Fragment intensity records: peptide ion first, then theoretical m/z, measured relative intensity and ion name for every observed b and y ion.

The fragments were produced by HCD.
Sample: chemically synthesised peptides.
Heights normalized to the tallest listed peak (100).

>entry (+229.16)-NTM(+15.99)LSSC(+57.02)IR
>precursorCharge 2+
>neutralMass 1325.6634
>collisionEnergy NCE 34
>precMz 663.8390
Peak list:
175.12	100 "y(1)"
288.20	15 "y(2)"
344.21	56 "b(1)"
445.26	32 "b(2)"
448.23	8 "y(3)"
535.27	17 "y(4)"
592.30	14 "b(3)"
622.30	25 "y(5)"
705.38	12 "b(4)"
735.38	17 "y(6)"
792.41	84 "b(5)"
879.44	6 "b(6)"
882.42	2 "y(7)"
983.46	5 "y(8)"
1039.47	11 "b(7)"
1152.56	7 "b(8)"

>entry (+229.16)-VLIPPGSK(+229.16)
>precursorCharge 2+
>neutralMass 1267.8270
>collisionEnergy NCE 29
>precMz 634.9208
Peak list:
329.24	12 "b(1)"
357.72	7 "y(5)^2+"
376.28	1 "y(1)"
442.32	25 "b(2)"
520.33	2 "y(3)"
555.41	80 "b(3)"
617.38	7 "y(4)"
652.46	1 "b(4)"
714.43	100 "y(5)"
827.52	8 "y(6)"
940.60	7 "y(7)"

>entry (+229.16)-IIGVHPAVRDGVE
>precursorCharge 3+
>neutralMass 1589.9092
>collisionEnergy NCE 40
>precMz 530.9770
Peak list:
148.06	12 "y(1)"
343.25	22 "b(1)"
375.25	6 "b(5)^2+"
421.72	12 "y(8)^2+"
423.77	1 "b(6)^2+"
456.34	14 "b(2)"
459.29	3 "b(7)^2+"
490.25	2 "y(9)^2+"
508.83	1 "b(8)^2+"
513.36	100 "b(3)"
575.28	4 "y(5)"
612.43	80 "b(4)"
672.90	1 "b(11)^2+"
674.35	14 "y(6)"
745.38	25 "y(7)"
749.49	6 "b(5)"
842.44	74 "y(8)"
979.50	2 "y(9)"